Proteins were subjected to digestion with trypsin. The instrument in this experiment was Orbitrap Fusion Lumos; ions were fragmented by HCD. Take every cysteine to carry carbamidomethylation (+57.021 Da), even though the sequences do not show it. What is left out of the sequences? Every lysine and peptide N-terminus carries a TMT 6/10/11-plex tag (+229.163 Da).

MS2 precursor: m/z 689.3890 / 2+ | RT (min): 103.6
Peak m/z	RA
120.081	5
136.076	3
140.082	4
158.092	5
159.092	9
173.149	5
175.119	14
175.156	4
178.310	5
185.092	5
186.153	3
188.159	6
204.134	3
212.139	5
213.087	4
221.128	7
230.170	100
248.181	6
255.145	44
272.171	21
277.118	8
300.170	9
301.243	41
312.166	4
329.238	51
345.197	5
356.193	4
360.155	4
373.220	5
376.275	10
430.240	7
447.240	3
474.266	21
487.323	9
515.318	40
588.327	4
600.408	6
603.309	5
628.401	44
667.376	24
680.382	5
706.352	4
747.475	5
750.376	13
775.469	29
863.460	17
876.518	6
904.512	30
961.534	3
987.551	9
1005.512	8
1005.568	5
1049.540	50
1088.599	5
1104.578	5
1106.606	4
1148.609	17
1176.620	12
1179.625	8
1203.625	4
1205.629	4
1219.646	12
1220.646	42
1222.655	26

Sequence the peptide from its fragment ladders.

The precursor m/z of 689.3890 at charge 2+ translates to a neutral mass of 1376.763 Da.

y series (read from the C-terminus; start 19.018, water plus a proton):
y1 175.119: +156.101 = R
y2 272.171: +97.052 = P
y3 373.220: +101.049 = T
y4 474.266: +101.046 = T
y5 603.309: +129.043 = E
y6 750.376: +147.067 = F
y7 863.460: +113.084 = L/I
y8 1049.540: +186.080 = W
Subtract the last y ion from the whole peptide (MH+): 328.23 = V with the terminal +229.16

With a proton (1.007) as the starting point, the b ladder from the N-terminus reads:
b1 329.238: +328.231 = V with the terminal +229.16
b2 515.318: +186.080 = W
b3 628.401: +113.083 = L/I
b4 775.469: +147.068 = F
b5 904.512: +129.043 = E
b6 1005.568: +101.056 = T
b7 1106.606: +101.038 = T
Whole peptide (MH+, less water) minus the last b ion: 253.15 = a gap that may be P + R (this step gives no order)

Assigned peptide VWLFETTPR, theoretical mass 1376.766 Da. The ladders do not distinguish L from I.

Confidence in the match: very strong
Identified fragments: y1 at 175.119, y2 at 272.171, y3 at 373.220, y4 at 474.266, y5 at 603.309, y6 at 750.376, y7 at 863.460, y8 at 1049.540, b1 at 329.238, b2 at 515.318, b3 at 628.401, b4 at 775.469, b5 at 904.512, b6 at 1005.568, b7 at 1106.606, y1-NH3 at 158.092, y2-NH3 at 255.145, y3-NH3 at 356.193, b6-H2O at 987.551, b7-H2O at 1088.599, a1 at 301.243, a2 at 487.323, a3 at 600.408, a4 at 747.475, a5 at 876.518, p-H2O 2+ at 680.382, int FE at 277.118, int WL at 300.170, int WLF at 447.240, imm F at 120.081, imm W at 159.092, tag ion at 230.170